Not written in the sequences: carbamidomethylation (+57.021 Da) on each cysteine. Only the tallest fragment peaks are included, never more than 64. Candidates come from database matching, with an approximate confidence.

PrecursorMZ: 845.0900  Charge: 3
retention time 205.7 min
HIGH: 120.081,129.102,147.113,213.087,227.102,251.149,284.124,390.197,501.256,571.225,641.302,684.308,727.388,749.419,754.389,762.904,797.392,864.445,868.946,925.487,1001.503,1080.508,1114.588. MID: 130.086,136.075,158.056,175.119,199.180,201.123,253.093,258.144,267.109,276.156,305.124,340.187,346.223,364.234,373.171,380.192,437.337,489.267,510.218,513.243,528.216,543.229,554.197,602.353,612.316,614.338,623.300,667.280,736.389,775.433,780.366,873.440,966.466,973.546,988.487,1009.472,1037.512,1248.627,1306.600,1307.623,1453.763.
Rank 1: [Carbamyl]-NFEHLIPDAPELIHDFLVNEK
P(correct): 99%
Modified residues: carbamylation on the N-terminus
Monoisotopic mass: 2532.2649 Da
Mass error: -6.6 ppm
Matched intensity: 84%
Species: Homo sapiens
Residues the ladder does not order: E3-H4, P7-D8, P10-E11
Fragment matches: 797.392 = b6+ | 684.308 = b5+ | 1001.503 = y8+ | 571.225 = b4+ | 868.946 = y15++ | 501.256 = y8++ | 390.197 = y3+ | 864.445 = y7+ | 754.389 = y13-NH3++ | 727.388 = y12++ | 120.081 = Imm-F | 762.904 = y13++ | 147.113 = y1+ | 227.102 = internal PE | 749.419 = y6+ | 129.102 = y1-H2O+ | 1080.508 = b9+ | 1114.588 = y9+ | 925.487 = y16++ | 284.124 = internal PDA | 213.087 = internal PD | 251.149 = internal HL | 667.280 = b5-NH3+ | 780.366 = b6-NH3+ | 489.267 = y4+ | 554.197 = b4-NH3+ | 510.218 = internal PDAPE | 364.234 = internal HLI | 258.144 = y2-H2O+ | 373.171 = y3-NH3+ | 1009.472 = b8+ | 623.300 = internal PDAPEL | 1453.763 = y12+ | 340.187 = internal PEL | 276.156 = y2+ | 1306.600 = b11+ | 130.086 = y1-NH3+ | 543.229 = a4+ | 305.124 = b2+ | 380.192 = internal EHL | 614.338 = y10++ | 158.056 = b1+ | 253.093 = internal HD | 602.353 = y5+ | 966.466 = b16++ | 513.243 = internal IHDF | 267.109 = internal EH

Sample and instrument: The sample comes from Homo sapiens. Sample conditions: run type: fraction series; strain: HEK293; material: cells; dose: 250 µg peptide; fraction: 02. The protease used was trypsin. The experiment used HCD for fragmentation.